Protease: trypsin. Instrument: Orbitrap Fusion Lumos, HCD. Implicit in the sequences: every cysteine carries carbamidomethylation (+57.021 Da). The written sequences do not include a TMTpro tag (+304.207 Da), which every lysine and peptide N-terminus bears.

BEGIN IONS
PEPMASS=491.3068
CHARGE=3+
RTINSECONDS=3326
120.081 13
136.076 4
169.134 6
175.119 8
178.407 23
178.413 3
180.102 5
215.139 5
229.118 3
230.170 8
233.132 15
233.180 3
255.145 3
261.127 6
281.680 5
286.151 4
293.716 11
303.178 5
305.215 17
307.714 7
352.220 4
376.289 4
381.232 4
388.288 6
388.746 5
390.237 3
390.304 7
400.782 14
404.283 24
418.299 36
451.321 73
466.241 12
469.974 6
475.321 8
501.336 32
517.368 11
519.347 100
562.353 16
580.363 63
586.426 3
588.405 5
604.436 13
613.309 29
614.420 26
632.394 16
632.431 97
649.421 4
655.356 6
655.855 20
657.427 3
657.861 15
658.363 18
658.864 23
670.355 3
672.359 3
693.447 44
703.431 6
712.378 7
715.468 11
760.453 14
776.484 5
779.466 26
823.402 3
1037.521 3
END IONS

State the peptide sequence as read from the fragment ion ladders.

Given a precursor m/z of 491.3068 and a charge of 3+, the neutral mass equals 1470.899 Da.

y ions in order from the C-terminus, measured from water plus a proton (19.018):
y1 451.321: +432.303 = K(+304.21)
y2 580.363: +129.042 = E
y3 693.447: +113.084 = L/I
The whole peptide (MH+) lies 778.46 above the last y ion, matching residues not identified by this step

Reading the b ions from the N-terminus, with a proton (1.007) as the start:
b1 418.299: +417.292 = L/I with the terminal +304.21
b2 519.347: +101.048 = T
b3 632.431: +113.084 = L/I
b4 779.466: +147.035 = M(+15.99)
Remaining mass between the last b ion and MH+ - H2O: 674.43 = residues not identified by this step

Match = LTIM[+15.9949]LEK, mass (calc.) = 1470.898 Da. The steps do not tell L from I, so the letters chosen there are not shown by the ladders.

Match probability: 0.99
Peak assignments: 451.321 (y1); 580.363 (y2); 693.447 (y3); 418.299 (b1); 519.347 (b2); 632.431 (b3); 779.466 (b4); 562.353 (y2-H2O); 281.680 (y2-H2O^2); 776.484 (y4-CH4SO); 501.336 (b2-H2O); 614.420 (b3-H2O); 715.468 (b4-CH4SO); 390.304 (a1); 604.436 (a3); 469.974 (precursor-CH4SO^3); 215.139 (int. TI); 233.132 (int. IM[+15.9949]-CO); 261.127 (int. IM[+15.9949]); 305.215 (intact tag)